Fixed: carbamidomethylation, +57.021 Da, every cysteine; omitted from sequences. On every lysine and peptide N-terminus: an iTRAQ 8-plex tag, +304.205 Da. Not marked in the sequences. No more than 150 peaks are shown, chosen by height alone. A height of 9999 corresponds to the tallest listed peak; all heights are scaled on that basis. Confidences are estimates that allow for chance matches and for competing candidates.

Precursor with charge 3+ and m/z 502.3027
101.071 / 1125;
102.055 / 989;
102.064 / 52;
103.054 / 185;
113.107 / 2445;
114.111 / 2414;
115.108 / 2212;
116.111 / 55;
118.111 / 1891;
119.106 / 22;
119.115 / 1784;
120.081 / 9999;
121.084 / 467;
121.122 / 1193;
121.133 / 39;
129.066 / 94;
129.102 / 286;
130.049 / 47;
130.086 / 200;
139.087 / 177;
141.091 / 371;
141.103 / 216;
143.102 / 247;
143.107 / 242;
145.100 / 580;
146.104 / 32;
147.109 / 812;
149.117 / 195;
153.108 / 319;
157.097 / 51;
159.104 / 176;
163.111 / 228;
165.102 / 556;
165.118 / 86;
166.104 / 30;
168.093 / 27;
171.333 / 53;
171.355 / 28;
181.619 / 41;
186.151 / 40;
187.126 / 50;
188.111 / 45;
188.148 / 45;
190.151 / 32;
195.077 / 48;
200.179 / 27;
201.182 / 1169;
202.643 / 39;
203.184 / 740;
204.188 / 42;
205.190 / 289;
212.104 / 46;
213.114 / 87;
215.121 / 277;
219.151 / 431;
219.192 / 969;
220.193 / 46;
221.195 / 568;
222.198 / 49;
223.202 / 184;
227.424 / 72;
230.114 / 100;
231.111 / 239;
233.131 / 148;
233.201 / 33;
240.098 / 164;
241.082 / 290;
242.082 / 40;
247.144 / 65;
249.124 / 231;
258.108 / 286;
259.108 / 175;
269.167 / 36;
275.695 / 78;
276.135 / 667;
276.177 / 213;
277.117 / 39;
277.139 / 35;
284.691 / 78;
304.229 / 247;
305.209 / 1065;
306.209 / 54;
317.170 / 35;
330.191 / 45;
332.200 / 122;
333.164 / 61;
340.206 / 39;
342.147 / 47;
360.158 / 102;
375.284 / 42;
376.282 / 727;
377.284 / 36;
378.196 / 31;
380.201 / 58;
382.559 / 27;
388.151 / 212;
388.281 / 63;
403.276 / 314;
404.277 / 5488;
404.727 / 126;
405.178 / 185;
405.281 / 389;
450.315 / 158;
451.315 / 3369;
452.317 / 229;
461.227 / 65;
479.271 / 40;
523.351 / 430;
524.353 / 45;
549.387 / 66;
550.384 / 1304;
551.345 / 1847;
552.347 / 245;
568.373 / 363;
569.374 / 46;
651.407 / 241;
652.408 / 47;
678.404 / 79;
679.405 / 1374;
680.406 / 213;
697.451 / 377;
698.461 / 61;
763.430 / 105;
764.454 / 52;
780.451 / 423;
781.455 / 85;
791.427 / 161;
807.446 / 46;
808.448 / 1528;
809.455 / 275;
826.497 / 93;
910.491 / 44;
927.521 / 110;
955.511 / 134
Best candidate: VFQEFVK 99%
Modified residues: only the fixed ones
Theoretical neutral mass: 1503.8911 Da
Bonds covered: 6 of 6
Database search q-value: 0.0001
Precursor neutral mass: 1503.886 Da
Peaks accounted for: 404.277 [b_1], 451.315 [y_1], 113.107 [tag reporter], 114.111 [tag reporter], 115.108 [tag reporter], 118.111 [tag reporter], 551.345 [b_2], 119.115 [tag reporter], 808.448 [b_4], 679.405 [b_3], 550.384 [y_2], 121.122 [tag reporter], 101.071 [Imm-Q], 305.209 [cleaved tag], 102.055 [Imm-E], 376.282 [a_1], 276.135 [int. FQ], 523.351 [a_2], 780.451 [a_4], 405.281 [b_1 iso1], 697.451 [y_3], 258.108 [int. QE], 809.455 [b_4 iso1], 552.347 [b_2 iso1], 651.407 [a_3], 249.124 [int. EF-CO], 452.317 [y_1 iso1], 680.406 [b_3 iso1], 259.108 [int. EF-H2O], 240.098 [int. QE-H2O], 791.427 [b_4-NH3], 955.511 [b_5], 927.521 [a_5], 230.114 [int. QE-CO], 826.497 [y_4], 781.455 [a_4 iso1], 275.695 [y_2²⁺], 247.144 [int. FV], 116.111 [tag reporter], 306.209 [cleaved tag iso1], 652.408 [a_3 iso1], 524.353 [a_2 iso1], 277.117 [int. EF], 377.284 [a_1 iso1], 277.139 [int. FQ iso1], 119.106 [tag reporter]

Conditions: Organism of origin: Capra hircus. Conditions of this sample: strain: Anhui white goat; material: ovary; itraq mix: prepubertal and pubertal ovaries. The digest was prepared with trypsin. The instrument was Q Exactive HF.